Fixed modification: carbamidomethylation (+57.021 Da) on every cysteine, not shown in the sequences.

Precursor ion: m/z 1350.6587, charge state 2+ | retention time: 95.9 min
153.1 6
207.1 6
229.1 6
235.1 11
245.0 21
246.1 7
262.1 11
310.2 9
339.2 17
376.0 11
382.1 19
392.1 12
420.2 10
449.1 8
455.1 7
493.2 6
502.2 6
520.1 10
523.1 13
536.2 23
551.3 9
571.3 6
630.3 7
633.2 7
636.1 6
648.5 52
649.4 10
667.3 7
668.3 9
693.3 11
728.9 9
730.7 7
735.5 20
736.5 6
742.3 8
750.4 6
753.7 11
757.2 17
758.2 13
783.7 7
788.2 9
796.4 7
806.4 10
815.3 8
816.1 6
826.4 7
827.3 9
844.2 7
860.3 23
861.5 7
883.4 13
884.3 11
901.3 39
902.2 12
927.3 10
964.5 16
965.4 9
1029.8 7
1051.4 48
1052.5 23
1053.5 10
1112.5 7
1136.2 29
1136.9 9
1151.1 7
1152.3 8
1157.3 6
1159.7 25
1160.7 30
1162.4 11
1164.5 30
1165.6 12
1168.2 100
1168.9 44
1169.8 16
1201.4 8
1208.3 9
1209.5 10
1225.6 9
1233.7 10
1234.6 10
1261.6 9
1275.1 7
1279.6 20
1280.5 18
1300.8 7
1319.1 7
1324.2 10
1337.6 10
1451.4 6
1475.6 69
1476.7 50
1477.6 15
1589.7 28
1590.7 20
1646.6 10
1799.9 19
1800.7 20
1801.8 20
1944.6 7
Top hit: AYM(ox)PMFGSPLNPVDISGTASPIQYK
Reliability: 65%
Next best: AYMPM(ox)FGSPLNPVDISGTASPIQYK (35%)
The site of the modification is ambiguous.
Protein match: CoA binding domain protein (HMPREF0389_00226, D6GRM0); Protein positions: 349-373; Organism: Filifactor alocis; Precursor neutral mass: 2699.303 Da
Assignments (first sequence): a2+ (207.1); b2+ (235.1); y2+ (310.2); b3+ (382.1); y3-H2O+ (420.2); y4+ (551.3); y5-H2O+ (630.3); y5+ (648.5); y5+ iso1 (649.4); y6+ (735.5); y6+ iso1 (736.5); b6+ (757.2); b7-H2O+ (796.4); y7+ (806.4); b8-H2O+ (883.4); b8+ (901.3); b8+ iso1 (902.2); y9+ (964.5); y9+ iso1 (965.4); y10+ (1051.4); y10+ iso1 (1052.5); y22-H2O++ (1151.1); y11+ (1164.5); y11+ iso1 (1165.6); b11-NH3+ (1208.3); b11+ (1225.6); y23++ (1233.7); y12-H2O+ (1261.6); y12+ (1279.6); y12+ iso1 (1280.5); y14+ (1475.6); y14+ iso1 (1476.7); y15+ (1589.7); y15+ iso1 (1590.7); y17+ (1799.9); y17+ iso1 (1800.7)

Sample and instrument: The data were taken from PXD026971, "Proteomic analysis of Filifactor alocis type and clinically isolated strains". This one is from Filifactor alocis. The digestion used trypsin. Instrument: Orbitrap Fusion, HCD. MS2 resolution: low (0.5 m/z tolerance).